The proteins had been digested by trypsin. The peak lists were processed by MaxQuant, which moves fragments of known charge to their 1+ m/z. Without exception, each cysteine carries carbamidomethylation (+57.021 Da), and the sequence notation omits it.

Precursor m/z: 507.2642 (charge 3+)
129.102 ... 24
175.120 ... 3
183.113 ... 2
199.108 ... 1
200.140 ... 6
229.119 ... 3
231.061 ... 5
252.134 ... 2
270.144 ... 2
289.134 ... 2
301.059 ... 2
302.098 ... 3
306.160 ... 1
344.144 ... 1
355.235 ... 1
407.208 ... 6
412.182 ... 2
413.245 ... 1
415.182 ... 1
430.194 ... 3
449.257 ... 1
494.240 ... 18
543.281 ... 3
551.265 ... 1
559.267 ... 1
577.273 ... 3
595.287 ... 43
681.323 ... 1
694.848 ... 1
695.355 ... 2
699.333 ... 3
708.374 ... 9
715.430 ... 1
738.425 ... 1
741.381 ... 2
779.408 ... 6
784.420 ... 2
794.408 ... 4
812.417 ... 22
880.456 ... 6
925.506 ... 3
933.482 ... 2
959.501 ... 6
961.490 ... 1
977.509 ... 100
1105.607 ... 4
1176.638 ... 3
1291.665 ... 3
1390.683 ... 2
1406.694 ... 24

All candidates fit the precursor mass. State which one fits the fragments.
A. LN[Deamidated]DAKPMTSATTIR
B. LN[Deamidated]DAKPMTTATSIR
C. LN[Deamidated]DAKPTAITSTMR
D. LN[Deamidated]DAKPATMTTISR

C, namely LN[Deamidated]DAKPTAITSTMR. Ion types: b and y; matched: 11 for A, 11 for B, 20 for C and 13 for D.

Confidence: 0.98
Peak assignments:
ion	m/z
y1 +R	175.120
y2 +M	306.160
y3 +T	407.208
y4 +S	494.240
y5 +T	595.287
y6 +I	708.374
y7 +A	779.408
y8 +T	880.456
y9 +P	977.509
y10 +K	1105.607
y11 +A	1176.638
y12 +D	1291.665
y13 +N[Deamidated]	1406.694
b2 +LN[Deamidated]	229.119
b3 +D	344.144
b4 +A	415.182
b5 +K	543.281
b7 +PT	741.381
b8 +A	812.417
b9 +I	925.506
y2-NH3	289.134
y5-H2O	577.273
y9-H2O	959.501
y13-H2O++	694.848
b8-H2O	794.408
a8	784.420
PT internal	199.108
AK internal	200.140
N[Deamidated]D internal	231.061
PTA-H2O internal	252.134
PTA internal	270.144
N[Deamidated]DA internal	302.098
N[Deamidated]DAK internal	430.194